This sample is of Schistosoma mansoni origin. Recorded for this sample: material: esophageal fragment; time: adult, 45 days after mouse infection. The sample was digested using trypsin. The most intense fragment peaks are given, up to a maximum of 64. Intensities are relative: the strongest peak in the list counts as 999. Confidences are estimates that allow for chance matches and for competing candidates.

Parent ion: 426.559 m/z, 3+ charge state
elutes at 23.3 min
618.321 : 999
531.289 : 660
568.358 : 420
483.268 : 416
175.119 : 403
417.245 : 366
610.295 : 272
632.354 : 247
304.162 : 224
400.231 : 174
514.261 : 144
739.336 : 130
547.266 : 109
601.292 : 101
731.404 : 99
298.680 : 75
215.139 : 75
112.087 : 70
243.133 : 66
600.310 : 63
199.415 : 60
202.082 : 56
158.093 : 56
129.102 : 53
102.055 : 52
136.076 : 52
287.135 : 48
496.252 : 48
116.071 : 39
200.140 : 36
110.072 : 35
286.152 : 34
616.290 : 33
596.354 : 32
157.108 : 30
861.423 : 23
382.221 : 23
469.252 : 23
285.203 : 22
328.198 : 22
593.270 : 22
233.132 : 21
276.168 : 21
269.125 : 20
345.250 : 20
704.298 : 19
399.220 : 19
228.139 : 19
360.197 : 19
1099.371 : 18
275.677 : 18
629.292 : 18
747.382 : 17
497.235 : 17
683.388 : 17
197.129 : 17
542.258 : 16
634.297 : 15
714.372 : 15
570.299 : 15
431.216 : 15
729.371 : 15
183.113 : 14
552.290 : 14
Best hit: RKDM(ox)LSNLER - almost certain, 99%
PTMs: oxidation on M4
Formula: C51H92N18O18S
Bonds covered: 8 of 9
From protein: Putative heat shock protein (G4V8X9)
Residues: 23-32
Taxon: Schistosoma mansoni
Residues whose order the peaks leave open: R1-K2
Peak identities:
imm(E): 102.055
imm(R-NH3): 112.087
y1-H2O: 157.108
y1-NH3: 158.093
y1: 175.119
internal SN: 202.082
internal LE-CO: 215.139
internal LE: 243.133
b2: 285.203
y2-H2O: 286.152
y2-NH3: 287.135
y2: 304.162
b3-H2O: 382.221
b3: 400.231
y3: 417.245
b7++: 431.216
b4-CH4SO: 483.268
y8++: 497.235
y4-NH3: 514.261
y4: 531.289
b4: 547.266
b5-CH4SO: 596.354
y5-H2O: 600.310
y5-NH3: 601.292
y5: 618.321
b6-CH4SO: 683.388
y6-NH3: 714.372
b6-H2O: 729.371
y6: 731.404
b6: 747.382
b7: 861.423